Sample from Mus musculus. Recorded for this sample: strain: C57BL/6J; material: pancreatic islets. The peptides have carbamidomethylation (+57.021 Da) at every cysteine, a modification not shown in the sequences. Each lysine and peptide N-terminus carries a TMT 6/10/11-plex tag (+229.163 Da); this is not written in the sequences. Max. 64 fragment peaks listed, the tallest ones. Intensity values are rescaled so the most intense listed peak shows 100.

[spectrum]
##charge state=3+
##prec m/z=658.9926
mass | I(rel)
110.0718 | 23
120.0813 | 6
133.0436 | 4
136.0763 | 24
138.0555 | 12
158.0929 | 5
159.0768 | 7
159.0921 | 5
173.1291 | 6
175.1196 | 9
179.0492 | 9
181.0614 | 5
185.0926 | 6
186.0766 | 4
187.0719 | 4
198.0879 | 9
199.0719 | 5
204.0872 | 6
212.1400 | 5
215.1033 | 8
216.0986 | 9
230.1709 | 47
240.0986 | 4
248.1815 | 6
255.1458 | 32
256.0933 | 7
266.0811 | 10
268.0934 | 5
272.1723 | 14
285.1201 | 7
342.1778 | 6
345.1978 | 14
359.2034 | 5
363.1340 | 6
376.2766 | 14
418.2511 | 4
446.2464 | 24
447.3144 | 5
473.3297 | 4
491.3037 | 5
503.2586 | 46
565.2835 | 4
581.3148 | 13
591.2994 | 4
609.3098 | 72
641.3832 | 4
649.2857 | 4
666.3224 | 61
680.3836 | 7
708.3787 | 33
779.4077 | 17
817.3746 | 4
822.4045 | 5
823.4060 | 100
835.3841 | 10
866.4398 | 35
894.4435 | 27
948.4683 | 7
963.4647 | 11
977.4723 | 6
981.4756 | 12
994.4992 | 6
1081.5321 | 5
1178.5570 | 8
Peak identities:
  823.4060 b5+
  609.3098 b3+
  666.3224 y6+
  230.1709 cleaved tag
  503.2586 y5+
  866.4398 y8+
  708.3787 b4+
  255.1458 y2-NH3+
  894.4435 b6+
  136.0763 immonium Y
  446.2464 b2+
  779.4077 y7+
  345.1978 b1+
  272.1723 y2+
  581.3148 a3+
  981.4756 b7+
  963.4647 b7-H2O+
  175.1196 y1+
  198.0879 int. SQ-H2O
  216.0986 int. SQ
  215.1033 int. VN(+0.98)
  1178.5570 b9-H2O+
  159.0768 int. AS
  680.3836 a4+
  994.4992 y9+
  342.1778 y3-NH3+
  977.4723 y9-NH3+
  185.0926 int. SP
  158.0929 y1-NH3+
  1081.5321 y10+
  359.2034 y3+
  418.2511 a2+
  591.2994 b3-H2O+
  187.0719 int. N(+0.98)A
Rank 1: DTYVN(+0.98)ASQSLYGSSPR, 99%
Elemental formula: C82[13C]4H132N21[15N]O31; Error: +1.3 ppm; Explained intensity: 78%; Cleavages seen: 14 of 15; From protein: Plasma protease C1 inhibitor (Serping1, P97290); Protein positions: 239-254; Stretches of unproven order: G12-S13